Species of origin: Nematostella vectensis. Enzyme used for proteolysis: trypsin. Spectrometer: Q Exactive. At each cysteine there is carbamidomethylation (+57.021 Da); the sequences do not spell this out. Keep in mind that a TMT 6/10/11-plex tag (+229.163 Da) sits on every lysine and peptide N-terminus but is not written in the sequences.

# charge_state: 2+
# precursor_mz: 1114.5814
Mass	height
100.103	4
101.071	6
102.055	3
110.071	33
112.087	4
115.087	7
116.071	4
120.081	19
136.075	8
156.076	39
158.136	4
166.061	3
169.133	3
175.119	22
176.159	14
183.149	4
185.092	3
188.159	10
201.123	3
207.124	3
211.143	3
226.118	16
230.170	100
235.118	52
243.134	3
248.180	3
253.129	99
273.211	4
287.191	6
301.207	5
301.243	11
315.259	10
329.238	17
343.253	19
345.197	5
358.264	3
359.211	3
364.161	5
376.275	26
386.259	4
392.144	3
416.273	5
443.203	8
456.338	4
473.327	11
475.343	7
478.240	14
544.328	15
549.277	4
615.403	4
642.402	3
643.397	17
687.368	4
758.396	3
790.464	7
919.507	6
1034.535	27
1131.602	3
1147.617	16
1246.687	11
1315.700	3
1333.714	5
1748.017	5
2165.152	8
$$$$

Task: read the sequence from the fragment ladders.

The precursor at m/z 1114.5814, charge 2+, has a neutral mass of 2227.148 Da.

y series, read from the C-terminus, starting from water plus a proton (19.018):
y1 156.076: +137.058 = H
y2 253.129: +97.053 = P
y4 478.240: +225.111 = a gap that may be P + Q (this step gives no order)
y5 549.277: +71.037 = A
MH+ exceeds the last y ion by 1678.88, corresponding to a gap of unknown composition

For the b series, read from the N-terminus and start from a proton (1.007):
b1 329.238: +328.231 = V with the terminal +229.16
b2 416.273: +87.035 = S
b3 544.328: +128.055 = Q
b4 643.397: +99.069 = V
b5 790.464: +147.067 = F
b6 919.507: +129.043 = E
b7 1034.535: +115.028 = D
b8 1147.617: +113.082 = L/I
b9 1246.687: +99.070 = V
b10 1333.714: +87.027 = S

From b 1333.714, y 549.277 and the neutral mass: 346.17 = a gap of unknown composition

What the steps support is VSQVFEDLVS<346.17>A<225.111>PH; they leave the rest open. L stands for leucine or isoleucine, which have the same mass.

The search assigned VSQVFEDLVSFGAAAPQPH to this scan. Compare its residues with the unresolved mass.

FGAA accounts for the 346.17 gap (calc. 346.164).
PQ accounts for the 225.111 gap (calc. 225.111).
Whole peptide: calculated 2227.148 Da, measured 2227.148.

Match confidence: 99%
Matched peaks: {"immonium Q": 101.071, "immonium E": 102.055, "immonium H": 110.071, "immonium F": 120.081, "y1": 156.076, "internal PQ": 226.118, "cleaved tag": 230.170, "y2-18": 235.118, "y2": 253.129, "a1": 301.243, "b1": 329.238, "y3-17": 364.161, "internal FED": 392.144, "b2": 416.273, "y4": 478.240, "b3": 544.328, "y5": 549.277, "a4": 615.403, "b4": 643.397, "b5": 790.464, "b6": 919.507, "b7": 1034.535, "b8": 1147.617, "b9": 1246.687, "b10-18": 1315.700, "b10": 1333.714}